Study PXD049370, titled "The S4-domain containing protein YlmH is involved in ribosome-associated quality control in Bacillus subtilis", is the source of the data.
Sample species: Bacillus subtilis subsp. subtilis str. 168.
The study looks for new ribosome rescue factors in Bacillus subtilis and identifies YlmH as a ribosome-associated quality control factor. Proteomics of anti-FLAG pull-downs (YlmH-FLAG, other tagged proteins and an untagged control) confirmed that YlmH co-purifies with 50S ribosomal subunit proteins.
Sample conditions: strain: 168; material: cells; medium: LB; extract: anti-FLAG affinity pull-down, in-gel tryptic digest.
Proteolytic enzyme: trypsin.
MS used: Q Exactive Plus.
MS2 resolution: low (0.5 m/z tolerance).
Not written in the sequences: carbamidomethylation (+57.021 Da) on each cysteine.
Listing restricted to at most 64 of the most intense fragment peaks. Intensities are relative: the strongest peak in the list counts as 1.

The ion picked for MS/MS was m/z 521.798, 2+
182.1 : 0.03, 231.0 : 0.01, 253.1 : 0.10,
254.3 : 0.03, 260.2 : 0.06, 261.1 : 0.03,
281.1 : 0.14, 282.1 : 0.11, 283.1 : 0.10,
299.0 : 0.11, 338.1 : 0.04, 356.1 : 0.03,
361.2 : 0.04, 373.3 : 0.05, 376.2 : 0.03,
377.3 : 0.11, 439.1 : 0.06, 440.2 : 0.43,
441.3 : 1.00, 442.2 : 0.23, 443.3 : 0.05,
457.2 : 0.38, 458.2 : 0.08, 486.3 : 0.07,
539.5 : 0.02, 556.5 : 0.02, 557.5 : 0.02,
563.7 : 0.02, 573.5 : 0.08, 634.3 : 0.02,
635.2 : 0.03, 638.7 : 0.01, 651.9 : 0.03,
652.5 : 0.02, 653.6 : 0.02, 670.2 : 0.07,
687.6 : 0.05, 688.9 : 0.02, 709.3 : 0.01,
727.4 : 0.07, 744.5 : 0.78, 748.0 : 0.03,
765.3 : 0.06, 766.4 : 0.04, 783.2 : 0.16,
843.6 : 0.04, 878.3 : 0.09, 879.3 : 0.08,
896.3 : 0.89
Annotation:
- y2 +IK, 260.2
- y3 +L, 373.3
- y4 +I, 486.3
- y5 +S, 573.5
- y7 +GN, 744.5
- y8 +V, 843.6
- b3 +[+27.9949]-NGV, 299.0
- b4 +G, 356.1
- b7 +NSI, 670.2
- b8 +L, 783.2
- b9 +I, 896.3
- y7-NH3, 727.4
- b2-H2O, 182.1
- b3-H2O, 281.1
- b4-H2O, 338.1
- b8-H2O, 765.3
- b9-H2O, 878.3
Possible identities:
1. [+27.9949]-NGVGNSILIK [0.55]
Observed mass: 1041.581 Da